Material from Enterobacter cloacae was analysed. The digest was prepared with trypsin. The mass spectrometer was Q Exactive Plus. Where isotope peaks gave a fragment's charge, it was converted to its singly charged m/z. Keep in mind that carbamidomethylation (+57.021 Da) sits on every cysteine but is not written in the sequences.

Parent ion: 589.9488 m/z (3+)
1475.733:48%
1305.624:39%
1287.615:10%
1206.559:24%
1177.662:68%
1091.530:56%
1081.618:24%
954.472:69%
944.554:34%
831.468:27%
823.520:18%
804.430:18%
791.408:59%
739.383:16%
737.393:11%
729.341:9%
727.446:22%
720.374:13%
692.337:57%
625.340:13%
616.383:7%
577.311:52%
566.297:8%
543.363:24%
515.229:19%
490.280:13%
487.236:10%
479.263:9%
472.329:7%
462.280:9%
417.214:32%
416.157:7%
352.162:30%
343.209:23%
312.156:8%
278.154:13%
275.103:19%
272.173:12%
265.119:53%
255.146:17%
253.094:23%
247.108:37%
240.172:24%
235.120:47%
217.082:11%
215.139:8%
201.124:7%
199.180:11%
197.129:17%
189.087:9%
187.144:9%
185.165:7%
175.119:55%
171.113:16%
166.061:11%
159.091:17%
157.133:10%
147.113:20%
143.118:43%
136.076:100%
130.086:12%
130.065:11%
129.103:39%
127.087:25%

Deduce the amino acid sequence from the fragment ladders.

The precursor's neutral mass is 1766.825 Da, given m/z 589.9488 and charge 3+.

y-ion series, C-terminus onward, starting at 19.018 (water plus a proton):
y1 175.119: +156.101 = R
y2 272.173: +97.054 = P
y3 343.209: +71.036 = A
y4 490.280: +147.071 = F
y5 577.311: +87.031 = S
y6 692.337: +115.026 = D
y7 791.408: +99.071 = V
y8 954.472: +163.064 = Y
y9 1091.530: +137.058 = H
y10 1206.559: +115.029 = D
y11 1305.624: +99.065 = V
y13 1475.733: +170.109 = a gap that could be A + V, or G + L/I
Whole peptide (MH+) minus the last y ion: 292.10 = a gap that could be E + Y

Result: <gap 292.10><gap 170.109>VDHYVDSFAPR, incomplete where a mass is shown.

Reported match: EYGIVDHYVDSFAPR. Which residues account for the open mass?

The gap of 292.10 is EY, calculated 292.106.
The gap of 170.109 is GI, calculated 170.106.
Calculated mass 1766.826 Da; observed 1766.825 Da.

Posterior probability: 99%
Ions assigned: imm. Y = 136.076; int. GI-CO = 143.118; int. GI = 171.113; y1 = 175.119; int. DH = 253.094; y2-NH3 = 255.146; a2 = 265.119; y2 = 272.173; b2-H2O = 275.103; y3 = 343.209; int. VDH = 352.162; int. DHY = 416.157; y4 = 490.280; int. VDHY = 515.229; y5 = 577.311; y6 = 692.337; y7 = 791.408; y8 = 954.472; y9 = 1091.530; y10 = 1206.559; y11-H2O = 1287.615; y11 = 1305.624; y13 = 1475.733